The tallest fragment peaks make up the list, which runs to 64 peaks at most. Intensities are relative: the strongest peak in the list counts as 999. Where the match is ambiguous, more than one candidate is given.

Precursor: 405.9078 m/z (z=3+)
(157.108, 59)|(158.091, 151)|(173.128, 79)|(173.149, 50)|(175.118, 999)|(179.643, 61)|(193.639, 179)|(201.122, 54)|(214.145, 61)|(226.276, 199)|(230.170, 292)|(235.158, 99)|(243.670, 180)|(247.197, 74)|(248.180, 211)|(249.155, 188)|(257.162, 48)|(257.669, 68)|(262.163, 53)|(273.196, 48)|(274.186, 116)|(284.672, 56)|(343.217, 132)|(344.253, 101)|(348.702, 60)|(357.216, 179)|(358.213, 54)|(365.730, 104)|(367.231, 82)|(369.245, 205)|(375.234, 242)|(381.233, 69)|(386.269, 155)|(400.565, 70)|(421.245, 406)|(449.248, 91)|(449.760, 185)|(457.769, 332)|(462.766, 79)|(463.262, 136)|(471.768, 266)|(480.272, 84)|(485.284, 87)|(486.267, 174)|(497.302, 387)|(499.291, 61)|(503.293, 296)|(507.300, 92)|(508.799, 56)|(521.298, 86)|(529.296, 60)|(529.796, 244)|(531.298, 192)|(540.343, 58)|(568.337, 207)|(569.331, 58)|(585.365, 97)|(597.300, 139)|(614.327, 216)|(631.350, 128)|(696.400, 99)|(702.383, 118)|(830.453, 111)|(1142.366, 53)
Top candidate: (+229.16)-RQAQQTVR (99%)
Intensity explained: 61%; Cleavages seen: 7 of 7; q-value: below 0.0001; Protein: Stalled ribosome sensor GCN1 (GCN1, Q92616); Protein positions: 582-589; Order taken from the database: none
Peak assignments: 157.108 is y(1)-H2O, 158.091 is y(1)-NH3, 173.128 is internal-TV-CO, 175.118 is y(1), 193.639 is b(1)++, 201.122 is internal-TV, 230.170 is tag ion, 249.155 is b(2)-NH3++, 257.162 is y(2)-NH3, 257.669 is b(2)++, 274.186 is y(2), 284.672 is b(3)-NH3++, 348.702 is b(4)-NH3++, 357.216 is b(4)++, 375.234 is y(3), 386.269 is b(1), 421.245 is b(5)++, 462.766 is b(6)-H2O++, 471.768 is b(6)++, 485.284 is y(4)-H2O, 486.267 is y(4)-NH3, 497.302 is b(2)-NH3, 503.293 is y(4), 521.298 is b(7)++, 568.337 is b(3)-NH3, 585.365 is b(3), 614.327 is y(5)-NH3, 631.350 is y(5), 696.400 is b(4)-NH3, 702.383 is y(6), 830.453 is y(7)

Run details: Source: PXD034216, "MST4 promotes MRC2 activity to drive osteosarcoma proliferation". Sampled organism(s): Homo sapiens. Experimental condition: strain: SaOS-2; material: osteosarcoma cells; tmt mix: MST4 overexpression and empty vector control, three replicates each. Protein cleavage by trypsin. Which instrument and fragmentation? Orbitrap Fusion and HCD.